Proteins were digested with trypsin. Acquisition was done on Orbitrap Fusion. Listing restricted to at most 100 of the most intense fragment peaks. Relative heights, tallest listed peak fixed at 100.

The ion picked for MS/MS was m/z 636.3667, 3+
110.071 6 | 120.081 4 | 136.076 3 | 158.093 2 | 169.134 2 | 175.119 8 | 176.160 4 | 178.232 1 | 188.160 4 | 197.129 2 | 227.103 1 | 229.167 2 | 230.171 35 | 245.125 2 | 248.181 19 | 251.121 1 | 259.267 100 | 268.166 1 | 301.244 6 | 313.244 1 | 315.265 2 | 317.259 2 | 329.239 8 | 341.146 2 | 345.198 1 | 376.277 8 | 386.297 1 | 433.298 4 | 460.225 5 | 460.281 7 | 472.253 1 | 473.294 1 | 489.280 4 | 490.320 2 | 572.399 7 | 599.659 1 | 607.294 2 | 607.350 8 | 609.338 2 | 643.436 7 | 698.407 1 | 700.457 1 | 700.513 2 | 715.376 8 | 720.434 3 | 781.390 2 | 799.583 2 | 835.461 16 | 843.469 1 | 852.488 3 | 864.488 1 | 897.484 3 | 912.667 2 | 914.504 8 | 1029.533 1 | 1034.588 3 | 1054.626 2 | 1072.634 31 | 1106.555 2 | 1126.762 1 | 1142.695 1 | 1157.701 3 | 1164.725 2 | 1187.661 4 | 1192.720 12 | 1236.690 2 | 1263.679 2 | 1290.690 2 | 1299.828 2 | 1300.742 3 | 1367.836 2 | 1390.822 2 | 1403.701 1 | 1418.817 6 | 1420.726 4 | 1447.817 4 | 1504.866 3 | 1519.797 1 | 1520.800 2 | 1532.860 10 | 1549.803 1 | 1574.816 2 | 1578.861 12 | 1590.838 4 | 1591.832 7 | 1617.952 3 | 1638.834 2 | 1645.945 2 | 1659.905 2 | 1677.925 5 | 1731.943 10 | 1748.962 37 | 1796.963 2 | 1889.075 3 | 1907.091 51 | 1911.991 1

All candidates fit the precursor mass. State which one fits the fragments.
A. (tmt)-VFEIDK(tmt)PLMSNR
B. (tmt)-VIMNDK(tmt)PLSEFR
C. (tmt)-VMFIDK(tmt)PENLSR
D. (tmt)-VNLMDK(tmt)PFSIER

C = (tmt)-VMFIDK(tmt)PENLSR. Matches among the b and y ions: 3 for A, 3 for B, 17 for C and 3 for D.

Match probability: 99%
Marked peaks:
ion	m/z
F immonium	120.081
y1-NH3	158.093
y1	175.119
tag ion	230.171
y2-NH3	245.125
a1	301.244
b1	329.239
int(PEN)	341.146
b2	460.281
y4-NH3	472.253
y4	489.280
b3	607.350
int(K(tmt)PEN)	698.407
y6	715.376
b4	720.434
b5	835.461
y7-H2O	1054.626
y7	1072.634
a6	1164.725
y8	1187.661
b6	1192.720
y9	1300.742
a8	1390.822
b8	1418.817
y10	1447.817
a9	1504.866
b9	1532.860
y11	1578.861
a10	1617.952
b10	1645.945
prec	1907.091